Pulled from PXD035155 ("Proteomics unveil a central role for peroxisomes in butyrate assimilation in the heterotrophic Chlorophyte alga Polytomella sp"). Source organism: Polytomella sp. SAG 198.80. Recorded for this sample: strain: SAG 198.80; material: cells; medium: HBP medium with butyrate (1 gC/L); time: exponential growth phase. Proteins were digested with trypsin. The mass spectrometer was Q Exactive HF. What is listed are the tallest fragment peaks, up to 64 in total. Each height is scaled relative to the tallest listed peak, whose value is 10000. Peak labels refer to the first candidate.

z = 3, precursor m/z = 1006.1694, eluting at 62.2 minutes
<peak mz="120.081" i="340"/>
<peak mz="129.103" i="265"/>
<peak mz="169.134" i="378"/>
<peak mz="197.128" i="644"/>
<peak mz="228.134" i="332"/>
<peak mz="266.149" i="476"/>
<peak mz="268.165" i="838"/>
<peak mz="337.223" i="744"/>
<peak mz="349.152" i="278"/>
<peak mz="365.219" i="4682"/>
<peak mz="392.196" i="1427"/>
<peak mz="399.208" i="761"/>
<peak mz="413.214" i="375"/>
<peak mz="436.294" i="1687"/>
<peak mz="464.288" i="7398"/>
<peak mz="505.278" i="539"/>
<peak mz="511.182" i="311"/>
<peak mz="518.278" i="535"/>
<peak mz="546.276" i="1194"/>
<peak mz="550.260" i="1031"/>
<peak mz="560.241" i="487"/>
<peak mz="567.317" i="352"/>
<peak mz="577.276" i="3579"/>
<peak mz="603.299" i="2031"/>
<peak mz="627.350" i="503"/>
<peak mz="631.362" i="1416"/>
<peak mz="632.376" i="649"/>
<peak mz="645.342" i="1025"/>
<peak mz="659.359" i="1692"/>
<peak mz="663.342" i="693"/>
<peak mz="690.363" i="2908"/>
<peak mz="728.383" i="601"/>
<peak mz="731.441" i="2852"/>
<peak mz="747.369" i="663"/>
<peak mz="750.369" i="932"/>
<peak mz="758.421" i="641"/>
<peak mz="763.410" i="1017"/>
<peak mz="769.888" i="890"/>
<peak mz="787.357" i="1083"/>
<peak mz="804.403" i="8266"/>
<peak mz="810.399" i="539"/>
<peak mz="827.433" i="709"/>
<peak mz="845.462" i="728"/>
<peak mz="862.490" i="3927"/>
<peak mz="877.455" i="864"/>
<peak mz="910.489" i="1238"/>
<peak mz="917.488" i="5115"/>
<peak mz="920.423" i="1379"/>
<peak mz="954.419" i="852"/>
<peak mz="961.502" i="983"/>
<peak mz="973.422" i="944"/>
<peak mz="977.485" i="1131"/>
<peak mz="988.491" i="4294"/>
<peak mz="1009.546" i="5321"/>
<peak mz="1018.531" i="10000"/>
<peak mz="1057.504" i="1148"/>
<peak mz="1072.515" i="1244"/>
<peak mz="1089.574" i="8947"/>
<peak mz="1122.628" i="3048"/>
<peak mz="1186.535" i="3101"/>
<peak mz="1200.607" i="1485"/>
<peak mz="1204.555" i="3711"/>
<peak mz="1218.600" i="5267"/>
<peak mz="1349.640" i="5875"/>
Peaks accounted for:
ion	m/z
immonium F	120.081
y1-H2O	129.103
a2	169.134
b2	197.128
int LN	228.134
int PPA	266.149
int PAV	268.165
a4	337.223
b4	365.219
y3	392.196
int PGIM	399.208
int NLNA	413.214
a5	436.294
b5	464.288
int PGIMF	546.276
y5-NH3	560.241
y5	577.276
int PGIMFL	659.359
y6	690.363
b8	731.441
y7	804.403
b9	862.490
y8	917.488
b10	1009.546
y9	1018.531
y10	1089.574
b11	1122.628
y11-H2O	1200.607
y11	1218.600
y12	1349.640
Potential peptides:
1. VPPAVPGIMFLSGGQSEMEATLNLNAMNK (0.99)
PTMs: none
Elemental formula: C131H214N34O41S3
Theoretical neutral mass: 3015.4868 Da
Error: -0.1 ppm
Backbone bonds with an ion: 16 of 28
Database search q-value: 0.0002
Protein: Fructose-bisphosphate aldolase (A6XGS0)
Position in protein: 86-114